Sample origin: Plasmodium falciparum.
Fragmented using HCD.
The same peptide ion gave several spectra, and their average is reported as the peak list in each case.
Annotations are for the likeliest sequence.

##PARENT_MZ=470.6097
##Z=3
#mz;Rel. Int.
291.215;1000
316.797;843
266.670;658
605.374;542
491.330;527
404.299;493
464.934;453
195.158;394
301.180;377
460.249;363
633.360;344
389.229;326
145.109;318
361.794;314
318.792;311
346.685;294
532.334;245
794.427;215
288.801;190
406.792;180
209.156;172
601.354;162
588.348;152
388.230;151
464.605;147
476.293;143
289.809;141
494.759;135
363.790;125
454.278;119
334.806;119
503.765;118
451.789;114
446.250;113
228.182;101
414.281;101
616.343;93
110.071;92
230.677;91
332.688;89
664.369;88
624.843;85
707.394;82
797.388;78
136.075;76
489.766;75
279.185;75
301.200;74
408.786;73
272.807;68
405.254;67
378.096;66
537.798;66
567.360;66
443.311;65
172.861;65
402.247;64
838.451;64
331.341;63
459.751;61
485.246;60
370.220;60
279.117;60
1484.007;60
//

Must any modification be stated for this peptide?
Yes, this peptide carries an iTRAQ 4-plex tag on the N-terminus, an iTRAQ 4-plex tag on K1, carbamidomethylation on C3 and an iTRAQ 4-plex tag on K8.

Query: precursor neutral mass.
(m/z − 1.00728) × 3 = 1408.807 Da.

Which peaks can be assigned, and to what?
291.215 = y1 +K[iTRAQ4plex] | 404.299 = y2 +L | 491.330 = y3 +S | 605.374 = y4 +N | 209.156 = b1²⁺ +[iTRAQ4plex]-K[iTRAQ4plex] | 532.334 = b2 +D | 266.670 = b2²⁺ | 346.685 = b3²⁺ +C[Carbamidomethyl] | 460.249 = b5²⁺ +LN | 503.765 = b6²⁺ +S | 588.348 = y4-NH3 | 494.759 = b6-H2O²⁺ | 664.369 = a3 | 464.605 = parent-H2O³⁺ | 464.934 = parent-NH3³⁺ | 145.109 = cleaved tag

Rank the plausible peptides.
[iTRAQ4plex]-K[iTRAQ4plex]DC[Carbamidomethyl]LNSLK[iTRAQ4plex]
Confidence in the match: 99%
Close rivals: none

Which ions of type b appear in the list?
b1, b2, b3, b5 and b6.

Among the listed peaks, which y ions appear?
y1, y2, y3 and y4.

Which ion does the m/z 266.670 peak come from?
The signal at m/z 266.670 corresponds to b2²⁺, namely the first 2 residues (KD), charge 2+.